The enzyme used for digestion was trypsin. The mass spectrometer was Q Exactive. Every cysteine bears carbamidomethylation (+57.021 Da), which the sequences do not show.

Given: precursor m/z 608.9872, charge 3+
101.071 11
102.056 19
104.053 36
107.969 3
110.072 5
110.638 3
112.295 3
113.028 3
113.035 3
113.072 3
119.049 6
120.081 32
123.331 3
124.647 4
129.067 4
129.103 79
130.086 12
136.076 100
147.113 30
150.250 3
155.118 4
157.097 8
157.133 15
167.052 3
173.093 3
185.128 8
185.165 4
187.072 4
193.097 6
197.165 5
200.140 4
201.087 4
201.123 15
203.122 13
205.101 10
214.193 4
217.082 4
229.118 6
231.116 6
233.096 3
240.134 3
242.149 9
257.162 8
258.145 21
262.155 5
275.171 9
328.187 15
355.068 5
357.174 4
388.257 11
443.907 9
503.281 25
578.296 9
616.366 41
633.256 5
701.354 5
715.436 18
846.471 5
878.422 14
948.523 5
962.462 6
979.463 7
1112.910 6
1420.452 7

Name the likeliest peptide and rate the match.
KIAESEGYTMVLDLQK
Confidence: 0.99

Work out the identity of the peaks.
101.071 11 imm Q
102.056 19 imm E
104.053 36 imm M
107.969 3 ?
110.072 5 ?
110.638 3 ?
112.295 3 ?
113.028 3 ?
113.035 3 ?
113.072 3 ?
119.049 6 ?
120.081 32 ?
123.331 3 ?
124.647 4 ?
129.067 4 ?
129.103 79 y1-18
130.086 12 y1-17
136.076 100 imm Y
147.113 30 y1
150.250 3 ?
155.118 4 ?
157.097 8 ?
157.133 15 internal IA-28
167.052 3 ?
173.093 3 internal AE-28
185.128 8 internal IA
185.165 4 ?
187.072 4 internal EG
193.097 6 ?
197.165 5 ?
200.140 4 ?
201.087 4 internal AE
201.123 15 internal LD-28
203.122 13 internal MV-28
205.101 10 internal TM-28
214.193 4 a2
217.082 4 internal ES
229.118 6 internal LD
231.116 6 internal MV
233.096 3 internal TM
240.134 3 ?
242.149 9 internal LQ
257.162 8 y2-18
258.145 21 y2-17
262.155 5 ?
275.171 9 y2
328.187 15 internal VLD
355.068 5 ?
357.174 4 internal DLQ
388.257 11 y3
443.907 9 ?
503.281 25 y4
578.296 9 ?
616.366 41 y5
633.256 5 ?
701.354 5 ?
715.436 18 y6
846.471 5 y7
878.422 14 b8
948.523 5 ?
962.462 6 b9-17
979.463 7 b9
1112.910 6 ?
1420.452 7 ?